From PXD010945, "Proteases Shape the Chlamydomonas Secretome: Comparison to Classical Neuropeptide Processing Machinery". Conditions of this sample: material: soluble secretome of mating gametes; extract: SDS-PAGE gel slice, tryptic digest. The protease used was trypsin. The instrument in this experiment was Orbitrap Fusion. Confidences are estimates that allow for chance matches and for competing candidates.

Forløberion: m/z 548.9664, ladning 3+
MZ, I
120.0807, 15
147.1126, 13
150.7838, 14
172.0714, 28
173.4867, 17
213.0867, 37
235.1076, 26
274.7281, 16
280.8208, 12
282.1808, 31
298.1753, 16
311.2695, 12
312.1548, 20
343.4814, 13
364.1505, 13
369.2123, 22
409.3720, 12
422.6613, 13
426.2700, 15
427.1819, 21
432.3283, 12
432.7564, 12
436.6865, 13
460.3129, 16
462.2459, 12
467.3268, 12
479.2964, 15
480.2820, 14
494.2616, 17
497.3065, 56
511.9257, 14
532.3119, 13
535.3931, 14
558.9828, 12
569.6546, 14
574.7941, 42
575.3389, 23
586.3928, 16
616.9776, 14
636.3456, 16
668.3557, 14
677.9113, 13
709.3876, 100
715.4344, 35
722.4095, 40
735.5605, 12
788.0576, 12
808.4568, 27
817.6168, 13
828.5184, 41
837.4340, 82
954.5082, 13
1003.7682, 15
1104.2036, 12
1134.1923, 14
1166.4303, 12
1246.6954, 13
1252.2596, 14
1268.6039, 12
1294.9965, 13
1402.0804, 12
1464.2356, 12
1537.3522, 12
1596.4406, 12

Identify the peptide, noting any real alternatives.
KSPIAPDVDFDTLVK (prob. 0.99)

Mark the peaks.
120.0807 (Imm-F), 147.1126 (y1), 282.1808 (internal-PIA), 298.1753 (internal-SPI), 312.1548 (internal-PDV), 364.1505 (internal-FDT), 369.2123 (internal-SPIA), 426.2700 (b4), 427.1819 (internal-PDVD), 460.3129 (y4), 462.2459 (b9++), 479.2964 (b5-H2O), 480.2820 (b5-NH3), 494.2616 (internal-PIAPD), 497.3065 (b5), 574.7941 (y10++), 575.3389 (y5), 709.3876 (b7), 722.4095 (y6), 808.4568 (b8), 837.4340 (y7), 1268.6039 (b12-H2O)

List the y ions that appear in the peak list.
y1, y4, y5, y6, y7 and y10.

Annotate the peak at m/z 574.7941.
The signal at m/z 574.7941 corresponds to y10++, namely the last 10 residues (PDVDFDTLVK), charge 2+.